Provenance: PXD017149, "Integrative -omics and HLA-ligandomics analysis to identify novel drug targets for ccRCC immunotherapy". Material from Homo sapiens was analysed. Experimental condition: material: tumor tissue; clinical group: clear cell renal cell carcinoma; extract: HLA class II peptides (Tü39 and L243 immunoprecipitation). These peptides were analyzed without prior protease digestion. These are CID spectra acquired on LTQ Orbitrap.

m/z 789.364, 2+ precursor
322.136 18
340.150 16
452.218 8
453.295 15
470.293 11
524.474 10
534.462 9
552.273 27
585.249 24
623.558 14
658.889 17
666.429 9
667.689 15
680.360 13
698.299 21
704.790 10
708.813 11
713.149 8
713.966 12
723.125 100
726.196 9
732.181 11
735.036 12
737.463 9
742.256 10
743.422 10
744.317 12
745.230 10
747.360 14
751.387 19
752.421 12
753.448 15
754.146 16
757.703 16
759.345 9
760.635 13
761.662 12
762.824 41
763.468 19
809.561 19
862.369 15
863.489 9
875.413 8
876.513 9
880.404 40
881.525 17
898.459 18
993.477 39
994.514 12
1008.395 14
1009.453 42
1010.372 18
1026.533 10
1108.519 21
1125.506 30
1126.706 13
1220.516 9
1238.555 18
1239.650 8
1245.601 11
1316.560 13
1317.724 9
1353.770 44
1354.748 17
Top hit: SHDLVQEAIDHAQD, probability 98%
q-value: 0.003 | Protein match: Laminin subunit alpha-4 (LAMA4, Q16363) | Location: 583-596
Assignments:
1009.453,y(9)-NH3
880.404,b(8)
993.477,b(9)
1125.506,y(10)
552.273,b(5)
585.249,y(5)
698.299,y(6)
1108.519,b(10)
1238.555,y(11)
862.369,b(8)-H2O
1008.395,y(9)-H2O
1316.560,b(12)
680.360,b(6)
1245.601,b(11)